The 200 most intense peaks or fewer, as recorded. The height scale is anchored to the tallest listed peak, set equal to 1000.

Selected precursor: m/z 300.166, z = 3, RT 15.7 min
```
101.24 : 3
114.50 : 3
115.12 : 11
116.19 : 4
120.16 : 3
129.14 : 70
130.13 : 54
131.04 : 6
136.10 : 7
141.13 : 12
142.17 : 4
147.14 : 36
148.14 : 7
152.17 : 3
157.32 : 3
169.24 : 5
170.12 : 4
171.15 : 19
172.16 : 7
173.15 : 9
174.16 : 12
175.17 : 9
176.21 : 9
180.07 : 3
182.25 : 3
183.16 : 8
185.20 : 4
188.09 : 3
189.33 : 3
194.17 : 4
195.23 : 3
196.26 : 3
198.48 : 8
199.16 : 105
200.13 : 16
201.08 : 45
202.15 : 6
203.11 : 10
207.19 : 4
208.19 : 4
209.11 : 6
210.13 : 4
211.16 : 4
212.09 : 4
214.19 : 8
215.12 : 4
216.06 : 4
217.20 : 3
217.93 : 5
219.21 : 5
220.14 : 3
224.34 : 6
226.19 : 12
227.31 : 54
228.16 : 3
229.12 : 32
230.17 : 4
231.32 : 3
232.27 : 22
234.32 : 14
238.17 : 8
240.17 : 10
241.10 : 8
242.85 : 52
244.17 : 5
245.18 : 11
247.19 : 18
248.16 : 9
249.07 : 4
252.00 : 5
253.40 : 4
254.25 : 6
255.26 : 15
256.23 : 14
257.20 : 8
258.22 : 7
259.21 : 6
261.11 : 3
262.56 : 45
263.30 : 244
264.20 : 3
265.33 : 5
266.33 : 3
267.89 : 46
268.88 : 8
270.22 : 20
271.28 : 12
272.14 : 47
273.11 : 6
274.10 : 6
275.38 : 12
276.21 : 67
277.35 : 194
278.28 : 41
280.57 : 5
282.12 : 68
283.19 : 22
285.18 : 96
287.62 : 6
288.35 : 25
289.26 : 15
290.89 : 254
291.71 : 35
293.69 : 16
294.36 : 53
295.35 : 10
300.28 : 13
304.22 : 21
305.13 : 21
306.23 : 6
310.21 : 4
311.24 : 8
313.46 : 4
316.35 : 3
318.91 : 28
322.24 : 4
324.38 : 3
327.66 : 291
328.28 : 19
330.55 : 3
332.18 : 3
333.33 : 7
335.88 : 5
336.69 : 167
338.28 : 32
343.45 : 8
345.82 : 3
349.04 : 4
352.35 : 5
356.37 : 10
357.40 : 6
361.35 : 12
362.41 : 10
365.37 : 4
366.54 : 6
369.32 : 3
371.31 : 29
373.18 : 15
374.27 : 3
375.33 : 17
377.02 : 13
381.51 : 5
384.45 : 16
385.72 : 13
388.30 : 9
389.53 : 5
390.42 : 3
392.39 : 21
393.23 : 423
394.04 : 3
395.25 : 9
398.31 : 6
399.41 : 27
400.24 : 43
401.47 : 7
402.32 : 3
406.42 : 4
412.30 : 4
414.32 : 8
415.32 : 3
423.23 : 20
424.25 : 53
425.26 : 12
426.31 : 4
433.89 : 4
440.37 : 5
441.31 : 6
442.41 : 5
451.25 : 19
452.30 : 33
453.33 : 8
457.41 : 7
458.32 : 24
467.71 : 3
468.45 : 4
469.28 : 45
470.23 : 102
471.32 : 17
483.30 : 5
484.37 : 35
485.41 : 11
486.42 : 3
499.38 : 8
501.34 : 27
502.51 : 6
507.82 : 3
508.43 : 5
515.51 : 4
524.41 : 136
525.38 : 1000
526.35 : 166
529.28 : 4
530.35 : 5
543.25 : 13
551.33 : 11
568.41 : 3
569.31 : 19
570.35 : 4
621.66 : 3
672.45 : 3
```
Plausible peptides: {"LLEQHMK": "98%"}
Modifications: none
Monoisotopic mass: 897.4742 Da
Explained intensity: 23%
Observed mass: 897.476 Da
Annotated peaks:
129.14  y1-H2O
147.14  y1
199.16  a2
227.31  b2
272.14  y4²⁺
327.66  y5-H2O²⁺
336.69  y5²⁺
338.28  b3-H2O
393.23  y6²⁺
484.37  b4
485.41  b4+i

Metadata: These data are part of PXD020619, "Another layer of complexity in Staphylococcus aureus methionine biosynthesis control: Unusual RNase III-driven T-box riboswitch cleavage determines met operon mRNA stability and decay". The biological source of the sample is Staphylococcus aureus subsp. aureus str. Newman. Sample conditions: strain: Newman; material: cells; medium: chemically defined medium without methionine; treatment: methionine addition after methionine deprivation; dose: 10 mM methionine; time: 240 min after methionine addition; method: Orbitrap Elite, label-free. The protease used was trypsin. Fragmented by CID. The fragment scans are low resolution (about ±0.5 m/z).